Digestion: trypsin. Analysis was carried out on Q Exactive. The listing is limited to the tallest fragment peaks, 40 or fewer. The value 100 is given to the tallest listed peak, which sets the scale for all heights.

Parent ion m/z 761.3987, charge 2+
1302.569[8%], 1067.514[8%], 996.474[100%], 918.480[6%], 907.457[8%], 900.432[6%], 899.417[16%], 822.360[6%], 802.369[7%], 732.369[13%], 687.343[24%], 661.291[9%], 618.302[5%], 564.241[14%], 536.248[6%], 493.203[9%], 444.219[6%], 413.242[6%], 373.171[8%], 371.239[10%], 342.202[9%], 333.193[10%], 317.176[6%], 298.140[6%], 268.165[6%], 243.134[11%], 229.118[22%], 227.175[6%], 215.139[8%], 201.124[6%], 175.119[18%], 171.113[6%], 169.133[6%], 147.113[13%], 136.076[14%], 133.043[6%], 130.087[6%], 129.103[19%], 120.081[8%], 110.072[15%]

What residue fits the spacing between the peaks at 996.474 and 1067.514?
Delta = 71.040; match: alanine (A) (residue mass 71.037).

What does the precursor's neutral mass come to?
Neutral mass: 1520.783 Da; formula: (m/z − 1.00728) × 2.

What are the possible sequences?
VEILAPPDGSVPGDR
ID confidence: 0.99

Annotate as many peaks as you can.
y1+ = 175.119, a2+ = 201.124, EI-CO internal = 215.139, IL internal = 227.175, b2+ = 229.118, EI internal = 243.134, b3+ = 342.202, y4+ = 444.219, y7+ = 687.343, y8+ = 802.369, y9+ = 899.417, y10+ = 996.474, y11+ = 1067.514

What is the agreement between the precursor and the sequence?
theoretical_mz=761.3990; error=-0.4 ppm.

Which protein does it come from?
Aminoacyl tRNA synthetase complex interacting multifunctional protein 1 (AIMP1, A0AC11CTN6), residues 252 to 266; it is shared, with other genes numbering 1.